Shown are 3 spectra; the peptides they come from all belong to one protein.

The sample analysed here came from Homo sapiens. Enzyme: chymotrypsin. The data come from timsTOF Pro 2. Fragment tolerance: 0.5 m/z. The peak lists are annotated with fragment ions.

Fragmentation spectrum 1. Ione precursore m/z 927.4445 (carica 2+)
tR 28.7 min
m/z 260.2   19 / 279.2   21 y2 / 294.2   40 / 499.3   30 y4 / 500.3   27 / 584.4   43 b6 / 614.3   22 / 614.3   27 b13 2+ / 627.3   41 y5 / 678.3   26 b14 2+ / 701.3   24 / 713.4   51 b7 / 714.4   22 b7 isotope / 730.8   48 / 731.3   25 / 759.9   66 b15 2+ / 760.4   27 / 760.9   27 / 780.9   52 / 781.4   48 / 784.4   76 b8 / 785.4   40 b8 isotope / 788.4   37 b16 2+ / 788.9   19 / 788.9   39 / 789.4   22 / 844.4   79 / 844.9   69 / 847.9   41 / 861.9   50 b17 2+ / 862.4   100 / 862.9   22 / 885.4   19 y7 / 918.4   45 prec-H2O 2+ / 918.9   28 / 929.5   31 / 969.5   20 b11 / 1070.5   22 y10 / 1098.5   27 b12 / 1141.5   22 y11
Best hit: VVDKAAEAGGAEEQYGFL
Est. probability: 99%

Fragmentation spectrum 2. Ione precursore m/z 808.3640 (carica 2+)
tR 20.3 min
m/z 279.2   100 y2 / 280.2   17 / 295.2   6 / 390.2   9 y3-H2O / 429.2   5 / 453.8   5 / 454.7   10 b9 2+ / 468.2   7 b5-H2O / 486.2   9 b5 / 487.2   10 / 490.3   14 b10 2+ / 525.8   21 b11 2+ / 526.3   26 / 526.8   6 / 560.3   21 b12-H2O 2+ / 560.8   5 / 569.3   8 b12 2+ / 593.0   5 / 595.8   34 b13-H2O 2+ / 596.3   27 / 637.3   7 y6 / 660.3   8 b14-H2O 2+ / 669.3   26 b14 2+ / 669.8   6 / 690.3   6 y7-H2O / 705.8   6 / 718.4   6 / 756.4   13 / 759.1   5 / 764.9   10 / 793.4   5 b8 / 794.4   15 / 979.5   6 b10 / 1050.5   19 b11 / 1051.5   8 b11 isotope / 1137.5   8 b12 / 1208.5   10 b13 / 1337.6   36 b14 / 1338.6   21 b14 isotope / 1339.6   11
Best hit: HSSSSPPIDAASAEPY
Est. probability: 99%

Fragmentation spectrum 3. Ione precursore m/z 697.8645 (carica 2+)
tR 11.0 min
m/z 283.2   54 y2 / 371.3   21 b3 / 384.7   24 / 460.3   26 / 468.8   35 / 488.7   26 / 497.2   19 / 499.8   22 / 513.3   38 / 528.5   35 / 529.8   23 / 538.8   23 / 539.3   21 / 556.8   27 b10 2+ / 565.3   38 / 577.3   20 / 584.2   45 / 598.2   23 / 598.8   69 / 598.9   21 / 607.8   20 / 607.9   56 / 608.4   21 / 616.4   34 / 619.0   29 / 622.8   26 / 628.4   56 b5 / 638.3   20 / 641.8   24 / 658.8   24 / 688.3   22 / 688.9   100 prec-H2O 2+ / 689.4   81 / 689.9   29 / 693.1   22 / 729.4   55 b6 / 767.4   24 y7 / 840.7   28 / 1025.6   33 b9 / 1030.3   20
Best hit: EKITRTPQASTY
Est. probability: 99%

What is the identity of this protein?
Microtubule-associated protein 1B (MAP1B, P46821).